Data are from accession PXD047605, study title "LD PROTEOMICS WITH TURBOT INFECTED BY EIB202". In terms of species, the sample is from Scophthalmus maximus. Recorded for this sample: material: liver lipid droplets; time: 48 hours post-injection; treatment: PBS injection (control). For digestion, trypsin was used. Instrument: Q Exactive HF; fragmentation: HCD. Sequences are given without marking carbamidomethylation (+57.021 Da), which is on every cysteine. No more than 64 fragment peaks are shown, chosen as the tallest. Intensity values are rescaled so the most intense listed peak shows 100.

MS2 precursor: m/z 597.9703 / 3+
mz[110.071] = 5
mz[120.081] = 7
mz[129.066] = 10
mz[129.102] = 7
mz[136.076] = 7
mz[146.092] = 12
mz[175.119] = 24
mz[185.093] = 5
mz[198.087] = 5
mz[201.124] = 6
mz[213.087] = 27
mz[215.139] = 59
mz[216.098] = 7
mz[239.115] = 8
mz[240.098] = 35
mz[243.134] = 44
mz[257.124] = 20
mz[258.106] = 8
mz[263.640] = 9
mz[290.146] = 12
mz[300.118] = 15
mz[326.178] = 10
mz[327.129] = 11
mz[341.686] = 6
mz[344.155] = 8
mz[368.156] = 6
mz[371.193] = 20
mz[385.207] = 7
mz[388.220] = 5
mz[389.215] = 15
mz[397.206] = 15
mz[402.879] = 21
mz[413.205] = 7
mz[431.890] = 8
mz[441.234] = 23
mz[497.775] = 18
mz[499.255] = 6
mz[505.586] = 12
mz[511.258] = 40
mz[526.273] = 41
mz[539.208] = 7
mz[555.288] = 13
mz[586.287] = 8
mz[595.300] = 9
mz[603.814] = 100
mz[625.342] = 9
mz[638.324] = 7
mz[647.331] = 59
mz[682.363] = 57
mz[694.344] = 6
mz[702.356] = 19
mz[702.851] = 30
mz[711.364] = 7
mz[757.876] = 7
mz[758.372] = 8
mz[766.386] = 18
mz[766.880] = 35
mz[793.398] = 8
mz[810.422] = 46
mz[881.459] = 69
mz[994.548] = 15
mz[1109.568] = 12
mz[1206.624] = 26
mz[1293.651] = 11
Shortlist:
  LEQQSPDIAQGVHVDR	99%
Mods: none | Formula: C75H122N24O27 | Monoisotopic mass: 1790.8911 Da | Share of listed intensity explained: 79% | Peptide ends: one end was not made by the enzyme
Fragment assignments: immonium H = 110.07, y1 = 175.12, int. SP = 185.09, int. QS-H2O = 198.09, int. PD = 213.09, a2 = 215.14, int. QS = 216.10, b2 = 243.13, int. QQ = 257.12, y4++ = 263.64, y2 = 290.15, int. SPD = 300.12, y6++ = 341.69, int. QQS = 344.16, b3 = 371.19, y3 = 389.22, int. PDIA = 397.21, int. SPDI = 413.21, y8++ = 441.23, y9++ = 497.78, b4 = 499.26, y4 = 526.27, y10++ = 555.29, b5 = 586.29, y11-NH3++ = 595.30, y11++ = 603.81, y5 = 625.34, y12-H2O++ = 638.32, y12++ = 647.33, y6 = 682.36, b13++ = 702.36, y13-NH3++ = 702.85, y13++ = 711.36, y14-H2O++ = 766.39, y14-NH3++ = 766.88, y7-NH3 = 793.40, y7 = 810.42, y8 = 881.46, y9 = 994.55, y10 = 1109.57, y11 = 1206.62, y12 = 1293.65